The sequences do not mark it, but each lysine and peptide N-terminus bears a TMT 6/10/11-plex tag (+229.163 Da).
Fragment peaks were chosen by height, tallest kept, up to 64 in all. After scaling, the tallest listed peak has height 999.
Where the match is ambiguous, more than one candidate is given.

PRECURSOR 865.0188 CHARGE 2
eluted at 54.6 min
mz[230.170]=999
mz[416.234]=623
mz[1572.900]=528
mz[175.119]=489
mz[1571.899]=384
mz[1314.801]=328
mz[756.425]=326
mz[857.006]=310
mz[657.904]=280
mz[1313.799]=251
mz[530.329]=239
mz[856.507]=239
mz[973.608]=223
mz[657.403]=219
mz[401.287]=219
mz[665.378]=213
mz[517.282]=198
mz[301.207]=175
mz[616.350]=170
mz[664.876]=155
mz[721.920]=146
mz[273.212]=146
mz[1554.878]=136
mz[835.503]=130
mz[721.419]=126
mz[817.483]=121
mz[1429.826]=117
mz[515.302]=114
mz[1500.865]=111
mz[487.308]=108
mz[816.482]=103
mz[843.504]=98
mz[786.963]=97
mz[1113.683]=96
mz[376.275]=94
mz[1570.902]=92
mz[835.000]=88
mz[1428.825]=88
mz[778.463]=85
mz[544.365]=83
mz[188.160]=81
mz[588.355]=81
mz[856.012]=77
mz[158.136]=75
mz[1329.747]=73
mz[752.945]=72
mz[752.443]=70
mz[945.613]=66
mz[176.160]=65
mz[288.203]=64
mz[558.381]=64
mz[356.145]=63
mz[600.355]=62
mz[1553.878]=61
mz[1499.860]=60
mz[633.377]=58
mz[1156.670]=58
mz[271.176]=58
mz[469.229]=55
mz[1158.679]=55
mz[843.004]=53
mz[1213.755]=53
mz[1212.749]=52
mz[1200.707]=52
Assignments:
mz,ion
175.119,y1 +R
288.203,y2 +L
401.287,y3 +L
530.329,y4 +E
756.425,y6 +PE
1113.683,y7 +K
1212.749,y8 +V
1313.799,y9 +T
657.403,y9(2+)
1428.825,y10 +D
301.207,b1 +A
416.234,b2 +D
517.282,b3 +T
616.350,b4 +V
973.608,b5 +K
487.308,b5(2+)
600.355,b7(2+) +PE
664.876,b8(2+) +E
721.419,b9(2+) +L
271.176,y2-17
273.212,a1
588.355,a4
945.613,a5
856.012,prec-18(2+)
856.507,prec-17(2+)
356.145,int PEE
469.229,int PEEL
558.381,int TVK
230.170,whole tag
657.904,y9(2+) isotope
665.378,b8(2+) isotope
721.920,b9(2+) isotope
857.006,prec-17(2+) isotope
1213.755,y8 isotope
1314.801,y9 isotope
1429.826,y10 isotope
Ranked matches:
* ADTVKPEELLR | 0.99
Modifications: only the fixed ones
Molecular formula: C71[13C]8H135N17[15N]2O23
Intensity explained: 70%
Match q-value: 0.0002
Precursor neutral mass: 1728.023 Da
Order not shown by the fragments: P6-E7

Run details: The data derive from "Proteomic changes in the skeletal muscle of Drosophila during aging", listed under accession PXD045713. This sample is of Drosophila melanogaster origin. Conditions of this sample: run type: fraction series; strain: w1118; material: thorax (skeletal muscle), male; mixed conditions: age 1 week and 8 weeks; fraction: 14. Digestion protease: trypsin. Acquired on Orbitrap Fusion with HCD.